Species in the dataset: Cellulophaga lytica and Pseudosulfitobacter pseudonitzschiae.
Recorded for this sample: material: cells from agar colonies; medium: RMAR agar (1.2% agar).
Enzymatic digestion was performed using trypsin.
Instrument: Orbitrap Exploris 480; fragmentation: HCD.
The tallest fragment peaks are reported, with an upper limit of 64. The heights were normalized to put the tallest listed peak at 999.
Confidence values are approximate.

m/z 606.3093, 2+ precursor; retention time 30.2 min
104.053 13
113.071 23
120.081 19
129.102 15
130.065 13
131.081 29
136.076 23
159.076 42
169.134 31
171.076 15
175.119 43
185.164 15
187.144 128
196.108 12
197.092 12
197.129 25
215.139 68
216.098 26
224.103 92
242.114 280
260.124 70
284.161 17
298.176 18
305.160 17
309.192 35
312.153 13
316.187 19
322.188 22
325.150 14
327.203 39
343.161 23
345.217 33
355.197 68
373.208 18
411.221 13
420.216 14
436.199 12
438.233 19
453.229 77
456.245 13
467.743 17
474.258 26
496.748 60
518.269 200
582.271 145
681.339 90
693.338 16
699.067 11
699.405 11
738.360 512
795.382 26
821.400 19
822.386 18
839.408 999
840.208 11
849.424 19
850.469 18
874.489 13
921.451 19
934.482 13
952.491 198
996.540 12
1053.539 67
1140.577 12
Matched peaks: y1 +R at 175.12, y2 +F at 322.19, y3 +M at 453.23, y4 +E at 582.27, y5 +V at 681.34, y6 +G at 738.36, y7 +T at 839.41, y8 +I at 952.49, y9 +T at 1053.54, y10 +S at 1140.58, b2 +AS at 159.08, b3 +T at 260.12, b4 +I at 373.21, b5 +T at 474.26, y2-NH3 at 305.16, y3-NH3 at 436.20, y7-H2O at 821.40, y7-NH3 at 822.39, y8-H2O at 934.48, y8-H2O²⁺ at 467.74, y9-H2O²⁺ at 518.27, b3-H2O at 242.11, b4-H2O at 355.20, b5-H2O at 456.25, a2 at 131.08, internal TI-CO at 187.14, internal TI-H2O at 197.13, internal TI at 215.14, internal TIT-H2O at 298.18, internal TIT at 316.19, M immonium at 104.05, F immonium at 120.08
Peptide call: ASTITGVEMFR 99%
Calculated mass: 1210.6016 Da
Error: +2.0 ppm
Matched intensity: 82%
From protein: Elongation factor Tu (tuf, F0RA37)
Residues: 254-264
Species: Cellulophaga lytica
Peptide ends: one end was not made by the enzyme
Residues whose order the peaks leave open: none